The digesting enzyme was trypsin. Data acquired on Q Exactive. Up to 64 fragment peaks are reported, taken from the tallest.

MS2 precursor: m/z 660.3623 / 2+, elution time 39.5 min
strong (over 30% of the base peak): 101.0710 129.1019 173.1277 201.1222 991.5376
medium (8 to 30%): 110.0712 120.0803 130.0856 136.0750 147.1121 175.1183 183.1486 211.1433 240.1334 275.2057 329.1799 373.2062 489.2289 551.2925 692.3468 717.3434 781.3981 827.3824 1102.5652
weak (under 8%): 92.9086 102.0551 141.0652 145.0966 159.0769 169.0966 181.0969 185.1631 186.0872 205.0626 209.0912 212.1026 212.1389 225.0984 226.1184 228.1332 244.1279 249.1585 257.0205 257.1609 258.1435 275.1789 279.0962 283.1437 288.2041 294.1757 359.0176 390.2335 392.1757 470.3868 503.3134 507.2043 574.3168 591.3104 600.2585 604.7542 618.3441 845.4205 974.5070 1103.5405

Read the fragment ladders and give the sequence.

The neutral mass calculated from the precursor m/z 660.3623 and charge 2+ is 1318.710 Da.

y series | from C-terminus | start H2O + H+ (19.018):
y1 147.1121: +128.0943 = K
y2 275.2057: +128.0936 = K
y3 390.2335: +115.0278 = D
y4 503.3134: +113.0799 = L/I
y5 618.3441: +115.0307 = D
y6 781.3981: +163.0540 = Y
y8 991.5376: +210.1395 = a gap (could be L/I + P, in either order)
From the last y ion up to MH+: 328.18 = a gap (residues unknown)

The b series is read from the N-terminus and starts from a proton (1.007):
b2 201.1222: +200.1149 = a gap (could be L/I + S, or T + V, in either order)
b3 329.1799: +128.0577 = Q

Putting the steps together: <gap 200.1149>Q<gap 210.1395>YDLDKK. This is not a full sequence. L is written for L/I.

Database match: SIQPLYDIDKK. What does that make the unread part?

200.1149 = SI (calculated 200.116)
210.1395 = PL (calculated 210.137)
The peptide's calculated mass is 1318.713 Da.

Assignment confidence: 99%
Interpreted peaks: 101.0710: immonium Q | 129.1019: y1-H2O+ | 130.0856: y1-NH3+ | 136.0750: immonium Y | 147.1121: y1+ | 173.1277: a2+ | 183.1486: int. PL-CO | 201.1222: b2+ | 211.1433: int. PL | 226.1184: int. QP | 244.1279: int. DK | 275.2057: y2+ | 279.0962: int. YD | 329.1799: b3+ | 373.2062: y3-NH3+ | 390.2335: y3+ | 489.2289: int. PLYD | 503.3134: y4+ | 507.2043: int. YDID | 551.2925: y9-H2O++ | 618.3441: y5+ | 717.3434: int. PLYDID | 781.3981: y6+ | 974.5070: y8-NH3+ | 991.5376: y8+ | 1102.5652: y9-NH3+